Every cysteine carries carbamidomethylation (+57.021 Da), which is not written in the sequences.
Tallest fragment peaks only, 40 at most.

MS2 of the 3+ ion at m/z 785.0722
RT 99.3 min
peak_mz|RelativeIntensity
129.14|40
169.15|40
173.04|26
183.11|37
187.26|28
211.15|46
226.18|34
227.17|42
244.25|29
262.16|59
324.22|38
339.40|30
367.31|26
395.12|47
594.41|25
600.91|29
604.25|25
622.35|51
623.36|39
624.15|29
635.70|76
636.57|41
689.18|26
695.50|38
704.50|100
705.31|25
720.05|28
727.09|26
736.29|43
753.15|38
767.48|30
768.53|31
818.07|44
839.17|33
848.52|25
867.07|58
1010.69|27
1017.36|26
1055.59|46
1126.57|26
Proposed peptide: KPILAVPEPALADTHSEEIS(+79.97)R (medium, 70%) / KPILAVPEPALADTHS(+79.97)EEISR (very low, 20%) / KPILAVPEPALADT(+79.97)HSEEISR (very low, 10%)
The fragments leave the site open.
Protein: Nucleoside transporter FUN26 (FUN26, P31381)
Ions assigned (first sequence): b5 2+ at 262.16, b6 at 622.35, y9-H3PO4 or y19-H2O 2+ at 1055.59, y14 2+ at 818.07, b2 at 226.18, b3 at 339.40, b12 2+ at 600.91, y2-H3PO4 at 244.25, y10-H3PO4 at 1126.57, b20 3+ at 727.09, a6 at 594.41, b8 at 848.52

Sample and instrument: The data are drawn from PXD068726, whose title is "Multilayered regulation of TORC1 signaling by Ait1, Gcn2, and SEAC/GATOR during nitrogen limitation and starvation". Sample origin: Saccharomyces cerevisiae. Protein cleavage by trypsin. Data were collected on Orbitrap Fusion Lumos. Fragment tolerance: 0.5 m/z.